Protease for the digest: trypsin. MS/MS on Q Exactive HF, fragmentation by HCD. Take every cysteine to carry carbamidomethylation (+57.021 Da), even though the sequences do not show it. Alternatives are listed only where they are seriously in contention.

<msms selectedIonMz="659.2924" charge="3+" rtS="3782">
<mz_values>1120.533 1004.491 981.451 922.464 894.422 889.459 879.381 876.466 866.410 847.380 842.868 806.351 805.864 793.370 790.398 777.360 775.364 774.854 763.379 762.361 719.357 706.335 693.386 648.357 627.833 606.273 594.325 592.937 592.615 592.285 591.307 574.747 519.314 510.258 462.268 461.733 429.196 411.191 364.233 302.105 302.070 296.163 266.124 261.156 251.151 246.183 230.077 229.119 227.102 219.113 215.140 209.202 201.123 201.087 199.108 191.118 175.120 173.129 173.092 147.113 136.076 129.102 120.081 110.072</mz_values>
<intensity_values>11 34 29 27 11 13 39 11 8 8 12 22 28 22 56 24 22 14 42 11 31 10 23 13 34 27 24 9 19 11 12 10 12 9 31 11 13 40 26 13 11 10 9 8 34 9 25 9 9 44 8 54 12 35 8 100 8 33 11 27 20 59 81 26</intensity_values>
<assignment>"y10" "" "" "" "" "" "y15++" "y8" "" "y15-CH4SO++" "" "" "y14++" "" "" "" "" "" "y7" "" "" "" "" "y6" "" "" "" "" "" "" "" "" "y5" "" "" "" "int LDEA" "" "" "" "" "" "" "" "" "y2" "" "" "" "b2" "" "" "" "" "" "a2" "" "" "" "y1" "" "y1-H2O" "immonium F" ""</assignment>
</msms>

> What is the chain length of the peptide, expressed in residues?
The peptide is 17 residues long.

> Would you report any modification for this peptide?
Yes, report oxidation on M3.

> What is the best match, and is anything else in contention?
AFM[Oxidation]SDCKDELDEATTVK (high, 99%)
Probably mixed in: IHITEVNDASTSDEPFAK, charge 3, m/z 658.65; its peaks: b2 251.151, b3 364.233, y4 462.268, b5 594.325, y7 793.370, y8 894.422, b8 922.464, y9 981.451